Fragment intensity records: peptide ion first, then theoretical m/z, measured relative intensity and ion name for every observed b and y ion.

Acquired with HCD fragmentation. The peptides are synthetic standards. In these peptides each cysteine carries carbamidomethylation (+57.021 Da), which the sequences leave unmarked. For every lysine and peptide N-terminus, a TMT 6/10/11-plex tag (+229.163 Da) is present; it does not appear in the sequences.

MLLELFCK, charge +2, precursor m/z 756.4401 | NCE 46
pico 361.211 intens. 100 [b1]
pico 376.276 intens. 20 [y1]
pico 474.295 intens. 71 [b2]
pico 536.306 intens. 23 [y2]
pico 587.379 intens. 37 [b3]
pico 683.375 intens. 15 [y3]
pico 716.421 intens. 55 [b4]
pico 796.459 intens. 8 [y4]
pico 829.505 intens. 9 [b5]
pico 925.501 intens. 4 [y5]
pico 976.574 intens. 2 [b6]
pico 1038.586 intens. 3 [y6]

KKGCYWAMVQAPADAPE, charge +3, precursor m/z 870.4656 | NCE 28
pico 148.060 intens. 1 [y1]
pico 245.113 intens. 100 [y2]
pico 316.150 intens. 8 [y3]
pico 599.267 intens. 10 [y6]
pico 662.904 intens. 1 [b5 2+]
pico 670.304 intens. 3 [y7]
pico 755.944 intens. 3 [b6 2+]
pico 791.463 intens. 10 [b7 2+]
pico 856.983 intens. 22 [b8 2+]
pico 906.517 intens. 24 [b9 2+]
pico 970.546 intens. 43 [b10 2+]
pico 1006.065 intens. 64 [b11 2+]
pico 1090.110 intens. 4 [b13 2+]
pico 1147.623 intens. 27 [b14 2+]
pico 1183.142 intens. 31 [b15 2+]

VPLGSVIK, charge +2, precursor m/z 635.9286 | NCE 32
pico 329.239 intens. 88 [b1]
pico 376.276 intens. 16 [y1]
pico 426.291 intens. 2 [b2]
pico 471.813 intens. 9 [y7 2+]
pico 489.360 intens. 12 [y2]
pico 539.375 intens. 4 [b3]
pico 588.428 intens. 4 [y3]
pico 596.397 intens. 2 [b4]
pico 675.460 intens. 4 [y4]
pico 683.429 intens. 2 [b5]
pico 732.482 intens. 13 [y5]
pico 782.497 intens. 3 [b6]
pico 845.566 intens. 4 [y6]
pico 895.581 intens. 4 [b7]
pico 942.619 intens. 100 [y7]

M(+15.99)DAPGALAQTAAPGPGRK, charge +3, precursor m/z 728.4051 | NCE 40
pico 343.729 intens. 5 [y4 2+]
pico 372.240 intens. 2 [y5 2+]
pico 376.276 intens. 35 [y1]
pico 377.206 intens. 5 [b1]
pico 420.766 intens. 48 [y6 2+]
pico 456.285 intens. 16 [y7 2+]
pico 491.803 intens. 15 [y8 2+]
pico 492.233 intens. 21 [b2]
pico 532.377 intens. 2 [y2]
pico 542.327 intens. 11 [y9 2+]
pico 563.270 intens. 22 [b3]
pico 589.398 intens. 1 [y3]
pico 606.357 intens. 9 [y10 2+]
pico 641.875 intens. 13 [y11 2+]
pico 686.451 intens. 9 [y4]
pico 698.417 intens. 9 [y12 2+]
pico 717.344 intens. 20 [b5]
pico 733.936 intens. 5 [y13 2+]
pico 743.473 intens. 11 [y5]
pico 762.446 intens. 7 [y14 2+]
pico 788.381 intens. 47 [b6]
pico 810.973 intens. 45 [y15 2+]
pico 840.525 intens. 100 [y6]
pico 846.491 intens. 21 [y16 2+]
pico 901.465 intens. 14 [b7]
pico 904.005 intens. 5 [y17 2+]
pico 911.562 intens. 31 [y7]
pico 972.502 intens. 14 [b8]
pico 1083.647 intens. 28 [y9]
pico 1211.706 intens. 18 [y10]
pico 1282.743 intens. 20 [y11]
pico 1395.827 intens. 6 [y12]
pico 1466.864 intens. 4 [y13]
pico 1523.885 intens. 4 [y14]
pico 1620.938 intens. 6 [y15]

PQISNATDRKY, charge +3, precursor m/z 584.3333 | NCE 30
pico 182.081 intens. 6 [y1]
pico 348.224 intens. 100 [y3 2+]
pico 405.737 intens. 2 [y4 2+]
pico 455.282 intens. 14 [b2]
pico 491.780 intens. 5 [y6 2+]
pico 539.339 intens. 20 [y2]
pico 548.801 intens. 3 [y7 2+]
pico 568.366 intens. 13 [b3]
pico 592.317 intens. 12 [y8 2+]
pico 606.830 intens. 14 [b9 2+]
pico 648.859 intens. 8 [y9 2+]
pico 655.398 intens. 8 [b4]
pico 695.440 intens. 5 [y3]
pico 712.888 intens. 7 [y10 2+]
pico 769.441 intens. 10 [b5]
pico 840.478 intens. 7 [b6]
pico 1056.552 intens. 21 [b8]

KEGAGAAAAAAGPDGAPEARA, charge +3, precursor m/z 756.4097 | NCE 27
pico 246.156 intens. 1 [y2]
pico 317.193 intens. 10 [y3]
pico 358.739 intens. 6 [b2 2+]
pico 422.768 intens. 3 [b4 2+]
pico 442.217 intens. 16 [y9 2+]
pico 451.279 intens. 3 [b5 2+]
pico 470.728 intens. 11 [y10 2+]
pico 486.798 intens. 12 [b6 2+]
pico 506.246 intens. 4 [y11 2+]
pico 522.316 intens. 23 [b7 2+]
pico 541.765 intens. 4 [y12 2+]
pico 543.289 intens. 21 [y5]
pico 557.835 intens. 44 [b8 2+]
pico 577.283 intens. 2 [y13 2+]
pico 593.353 intens. 65 [b9 2+]
pico 612.802 intens. 2 [y14 2+]
pico 614.326 intens. 2 [y6]
pico 628.872 intens. 91 [b10 2+]
pico 664.390 intens. 100 [b11 2+]
pico 671.347 intens. 29 [y7]
pico 692.901 intens. 72 [b12 2+]
pico 716.471 intens. 1 [b2]
pico 741.427 intens. 1 [b13 2+]
pico 786.374 intens. 3 [y8]
pico 798.941 intens. 26 [b14 2+]
pico 827.452 intens. 4 [b15 2+]
pico 862.970 intens. 14 [b16 2+]
pico 883.427 intens. 31 [y9]
pico 940.448 intens. 38 [y10]
pico 972.588 intens. 2 [b6]
pico 976.018 intens. 4 [b18 2+]
pico 1011.485 intens. 22 [y11]
pico 1043.625 intens. 2 [b7]
pico 1082.522 intens. 13 [y12]
pico 1114.662 intens. 2 [b8]
pico 1153.560 intens. 8 [y13]
pico 1185.699 intens. 2 [b9]
pico 1224.597 intens. 3 [y14]
pico 1256.736 intens. 3 [b10]
pico 1327.773 intens. 2 [b11]
pico 1384.795 intens. 2 [b12]